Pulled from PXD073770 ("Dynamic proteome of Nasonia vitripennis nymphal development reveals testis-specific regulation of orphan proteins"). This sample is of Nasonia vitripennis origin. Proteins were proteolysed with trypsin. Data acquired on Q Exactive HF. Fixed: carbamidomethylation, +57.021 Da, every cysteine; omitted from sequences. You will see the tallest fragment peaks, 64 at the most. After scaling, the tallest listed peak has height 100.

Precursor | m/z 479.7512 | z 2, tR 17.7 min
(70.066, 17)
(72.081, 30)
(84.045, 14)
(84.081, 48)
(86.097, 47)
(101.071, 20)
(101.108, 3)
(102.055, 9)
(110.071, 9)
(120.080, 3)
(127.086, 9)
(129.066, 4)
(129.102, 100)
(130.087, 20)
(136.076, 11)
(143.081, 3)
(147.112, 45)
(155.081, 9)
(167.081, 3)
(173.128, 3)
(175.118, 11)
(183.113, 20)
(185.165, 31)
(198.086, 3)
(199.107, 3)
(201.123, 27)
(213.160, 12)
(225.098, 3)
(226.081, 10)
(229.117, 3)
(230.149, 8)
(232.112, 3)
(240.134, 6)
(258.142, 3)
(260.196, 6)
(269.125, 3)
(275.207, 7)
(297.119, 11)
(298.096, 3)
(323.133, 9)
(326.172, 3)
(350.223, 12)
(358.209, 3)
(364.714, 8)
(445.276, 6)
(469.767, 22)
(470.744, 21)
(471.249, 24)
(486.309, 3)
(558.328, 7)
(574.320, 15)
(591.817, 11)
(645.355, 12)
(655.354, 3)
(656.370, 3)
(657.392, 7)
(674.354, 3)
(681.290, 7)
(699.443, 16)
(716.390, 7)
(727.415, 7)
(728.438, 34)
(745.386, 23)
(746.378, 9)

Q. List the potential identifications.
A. QNAAENALK - 0.99

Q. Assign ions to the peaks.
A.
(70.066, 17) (?)
(72.081, 30) (?)
(84.045, 14) (E-18 immonium)
(84.081, 48) (K-17 immonium)
(86.097, 47) (L/I immonium)
(101.071, 20) (a1)
(101.108, 3) (K immonium)
(102.055, 9) (E immonium)
(110.071, 9) (?)
(120.080, 3) (?)
(127.086, 9) (?)
(129.066, 4) (?)
(129.102, 100) (y1-18)
(130.087, 20) (y1-17)
(136.076, 11) (?)
(143.081, 3) (?)
(147.112, 45) (y1)
(155.081, 9) (?)
(167.081, 3) (?)
(173.128, 3) (?)
(175.118, 11) (?)
(183.113, 20) (?)
(185.165, 31) (?)
(198.086, 3) (?)
(199.107, 3) (?)
(201.123, 27) (?)
(213.160, 12) (?)
(225.098, 3) (b2-18)
(226.081, 10) (b2-17)
(229.117, 3) (?)
(230.149, 8) (?)
(232.112, 3) (?)
(240.134, 6) (?)
(258.142, 3) (?)
(260.196, 6) (y2)
(269.125, 3) (?)
(275.207, 7) (?)
(297.119, 11) (b3-17)
(298.096, 3) (?)
(323.133, 9) (?)
(326.172, 3) (?)
(350.223, 12) (?)
(358.209, 3) (?)
(364.714, 8) (?)
(445.276, 6) (y4)
(469.767, 22) (?)
(470.744, 21) (precursor-18^2)
(471.249, 24) (precursor-18^2 isotope)
(486.309, 3) (?)
(558.328, 7) (?)
(574.320, 15) (y5)
(591.817, 11) (?)
(645.355, 12) (y6)
(655.354, 3) (?)
(656.370, 3) (?)
(657.392, 7) (?)
(674.354, 3) (?)
(681.290, 7) (b7-18)
(699.443, 16) (?)
(716.390, 7) (y7)
(727.415, 7) (?)
(728.438, 34) (?)
(745.386, 23) (?)
(746.378, 9) (?)

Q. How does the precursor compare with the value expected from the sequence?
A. Theoretical m/z 479.7513; mass error -0.1 ppm.

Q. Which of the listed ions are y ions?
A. y1, y2, y4, y5, y6 and y7.

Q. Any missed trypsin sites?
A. None.

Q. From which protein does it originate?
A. DRBM domain-containing protein (A0A7M7Q5W0), residues 301 to 309; it is shared, with other genes numbering 4.